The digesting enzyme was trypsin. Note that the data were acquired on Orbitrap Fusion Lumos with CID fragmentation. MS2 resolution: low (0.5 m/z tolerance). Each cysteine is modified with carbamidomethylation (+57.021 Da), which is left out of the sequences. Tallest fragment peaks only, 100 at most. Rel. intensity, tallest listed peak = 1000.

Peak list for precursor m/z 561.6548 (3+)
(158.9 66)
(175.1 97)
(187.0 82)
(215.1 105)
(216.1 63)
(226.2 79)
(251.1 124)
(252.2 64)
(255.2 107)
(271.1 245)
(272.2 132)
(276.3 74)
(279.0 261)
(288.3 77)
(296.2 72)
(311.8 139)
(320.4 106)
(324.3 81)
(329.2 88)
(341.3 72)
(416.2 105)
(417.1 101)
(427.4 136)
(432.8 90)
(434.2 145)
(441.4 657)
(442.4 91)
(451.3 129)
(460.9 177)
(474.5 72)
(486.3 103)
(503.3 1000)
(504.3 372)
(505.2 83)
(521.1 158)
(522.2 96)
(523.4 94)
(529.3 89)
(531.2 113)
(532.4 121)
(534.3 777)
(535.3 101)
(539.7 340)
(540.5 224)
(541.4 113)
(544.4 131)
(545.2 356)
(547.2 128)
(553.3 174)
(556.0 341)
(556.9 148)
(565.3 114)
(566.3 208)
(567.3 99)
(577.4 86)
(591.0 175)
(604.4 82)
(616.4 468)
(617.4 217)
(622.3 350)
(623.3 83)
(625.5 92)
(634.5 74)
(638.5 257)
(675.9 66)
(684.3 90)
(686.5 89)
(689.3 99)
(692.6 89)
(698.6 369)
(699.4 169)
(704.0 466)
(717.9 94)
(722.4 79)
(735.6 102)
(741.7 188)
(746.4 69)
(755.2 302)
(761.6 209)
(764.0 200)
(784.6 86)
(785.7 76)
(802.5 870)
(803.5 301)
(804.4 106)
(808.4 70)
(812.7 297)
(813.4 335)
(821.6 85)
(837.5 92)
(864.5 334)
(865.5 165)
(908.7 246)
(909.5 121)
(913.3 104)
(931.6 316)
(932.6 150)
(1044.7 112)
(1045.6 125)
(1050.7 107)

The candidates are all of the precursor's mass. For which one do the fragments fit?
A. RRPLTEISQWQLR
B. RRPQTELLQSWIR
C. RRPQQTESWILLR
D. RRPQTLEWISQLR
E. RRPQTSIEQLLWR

D: RRPQTLEWISQLR. Matching b and y ions: 10 for A, 11 for B, 5 for C, 17 for D and 6 for E.

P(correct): 0.99
Fragment assignments:
175.1,y1
288.3,y2
416.2,y3
503.3,y4
616.4,y5
802.5,y6
931.6,y7
1044.7,y8
764.0,y12^2
320.4,b5^2
441.4,b7^2
534.3,b8^2
591.0,b9^2
634.5,b10^2
698.6,b11^2
755.2,b12^2
486.3,y4-NH3
296.2,b2-NH3
622.3,b5-NH3
556.0,precursor-H2O^3
158.9,Imm-W
504.3,y4 isotope
617.4,y5 isotope
623.3,b5-NH3 isotope
803.5,y6 isotope
932.6,y7 isotope